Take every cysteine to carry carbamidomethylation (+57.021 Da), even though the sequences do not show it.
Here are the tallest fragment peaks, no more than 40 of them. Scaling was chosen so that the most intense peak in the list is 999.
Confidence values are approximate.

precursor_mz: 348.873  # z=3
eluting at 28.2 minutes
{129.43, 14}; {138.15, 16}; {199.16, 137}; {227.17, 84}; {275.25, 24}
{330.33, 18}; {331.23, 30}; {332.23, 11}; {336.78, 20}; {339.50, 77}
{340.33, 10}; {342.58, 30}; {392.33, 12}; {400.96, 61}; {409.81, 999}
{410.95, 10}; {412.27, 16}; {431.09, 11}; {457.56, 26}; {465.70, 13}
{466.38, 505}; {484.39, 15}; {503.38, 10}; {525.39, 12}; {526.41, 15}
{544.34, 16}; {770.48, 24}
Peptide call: ILGNGSLDKK
Estimated probability: 0.90
Formula: C45H81N13O15 | Explained intensity: 84% | Cleavages seen: 3 of 9 | Protein match: Large ribosomal subunit protein uL15 (rplO, A6QJ73) | Residues whose order the peaks leave open: G3-D8
Peaks accounted for:
199.16 → a2
227.17 → b2
275.25 → y2
400.96 → y8-H2O(2+)
409.81 → y8(2+)
457.56 → y9-H2O(2+)
466.38 → y9(2+)
770.48 → b8

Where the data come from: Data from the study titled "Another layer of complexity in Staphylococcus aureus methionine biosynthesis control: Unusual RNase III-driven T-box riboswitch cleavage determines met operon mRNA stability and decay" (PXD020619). The sample analysed here came from Staphylococcus aureus subsp. aureus str. Newman. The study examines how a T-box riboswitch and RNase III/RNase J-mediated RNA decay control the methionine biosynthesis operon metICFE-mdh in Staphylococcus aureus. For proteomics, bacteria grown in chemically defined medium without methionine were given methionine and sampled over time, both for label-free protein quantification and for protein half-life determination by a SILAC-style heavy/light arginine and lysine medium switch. Protein digestion was performed with trypsin. Peptides were fragmented with CID. The fragment scans are low resolution (about ±0.5 m/z).